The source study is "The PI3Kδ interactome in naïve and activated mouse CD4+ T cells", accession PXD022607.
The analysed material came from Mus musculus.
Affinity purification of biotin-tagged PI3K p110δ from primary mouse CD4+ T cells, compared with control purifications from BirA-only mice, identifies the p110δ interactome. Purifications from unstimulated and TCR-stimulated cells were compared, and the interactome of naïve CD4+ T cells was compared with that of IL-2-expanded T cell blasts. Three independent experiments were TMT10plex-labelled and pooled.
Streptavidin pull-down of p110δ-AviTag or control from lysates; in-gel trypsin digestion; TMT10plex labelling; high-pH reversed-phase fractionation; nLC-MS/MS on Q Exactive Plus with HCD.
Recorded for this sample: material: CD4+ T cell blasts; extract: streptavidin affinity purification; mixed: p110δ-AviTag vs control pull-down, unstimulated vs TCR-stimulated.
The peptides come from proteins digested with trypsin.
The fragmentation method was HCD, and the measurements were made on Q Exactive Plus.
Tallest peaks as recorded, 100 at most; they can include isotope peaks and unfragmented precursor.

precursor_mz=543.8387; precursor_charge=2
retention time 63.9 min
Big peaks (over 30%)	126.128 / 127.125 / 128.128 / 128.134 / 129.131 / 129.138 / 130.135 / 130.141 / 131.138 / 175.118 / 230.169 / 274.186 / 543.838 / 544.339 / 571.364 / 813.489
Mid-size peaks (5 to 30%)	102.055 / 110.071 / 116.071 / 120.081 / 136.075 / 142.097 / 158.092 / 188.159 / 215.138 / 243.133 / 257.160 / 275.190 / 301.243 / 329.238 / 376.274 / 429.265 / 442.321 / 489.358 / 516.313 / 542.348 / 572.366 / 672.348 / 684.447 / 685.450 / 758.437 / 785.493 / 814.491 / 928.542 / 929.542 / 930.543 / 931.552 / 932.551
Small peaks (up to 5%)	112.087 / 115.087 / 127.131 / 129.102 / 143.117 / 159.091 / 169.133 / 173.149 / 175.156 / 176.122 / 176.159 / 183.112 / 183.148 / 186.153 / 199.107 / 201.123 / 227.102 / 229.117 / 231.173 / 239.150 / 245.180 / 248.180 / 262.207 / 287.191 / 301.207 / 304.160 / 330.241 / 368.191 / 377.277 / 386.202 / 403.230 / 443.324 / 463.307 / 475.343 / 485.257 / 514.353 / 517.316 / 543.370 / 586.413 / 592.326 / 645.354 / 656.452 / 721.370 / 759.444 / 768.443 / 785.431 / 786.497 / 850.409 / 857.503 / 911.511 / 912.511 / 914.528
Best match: [+229.1629]-VLELEVR
How sure: 0.99
Formula: C46[13C]4H88N11[15N]O14; Backbone bonds with an ion: 6 of 6; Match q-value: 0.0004; Measured neutral mass: 1085.663 Da; Order taken from the database: none
Assigned peaks:
m/z 543.838: precursor++
m/z 274.186: y2
m/z 230.169: cleaved tag
m/z 175.118: y1
m/z 544.339: precursor++ M+1
m/z 128.128: tag reporter
m/z 131.138: tag reporter
m/z 129.138: tag reporter
m/z 130.141: tag reporter
m/z 128.134: tag reporter
m/z 571.364: b3
m/z 129.131: tag reporter
m/z 126.128: tag reporter
m/z 127.125: tag reporter
m/z 130.135: tag reporter
m/z 813.489: b5
m/z 329.238: b1
m/z 684.447: b4
m/z 158.092: y1-NH3
m/z 301.243: a1
m/z 442.321: b2
m/z 516.313: y4
m/z 814.491: b5 M+1
m/z 257.160: y2-NH3
m/z 102.055: imm. E
m/z 758.437: y6
m/z 243.133: LE internal
m/z 275.190: y2 M+1
m/z 572.366: b3 M+1
m/z 785.493: a5
m/z 685.450: b4 M+1
m/z 215.138: LE-CO internal
m/z 231.173: cleaved tag M+1
m/z 759.444: y6 M+1
m/z 112.087: imm. R-NH3
m/z 645.354: y5
m/z 127.131: tag reporter
m/z 656.452: a4
m/z 786.497: a5 M+1
m/z 443.324: b2 M+1
m/z 485.257: LELE internal
m/z 517.316: y4 M+1
m/z 201.123: EV-CO internal
m/z 176.122: y1 M+1
m/z 403.230: y3
m/z 229.117: EV internal
m/z 330.241: b1 M+1
m/z 386.202: y3-NH3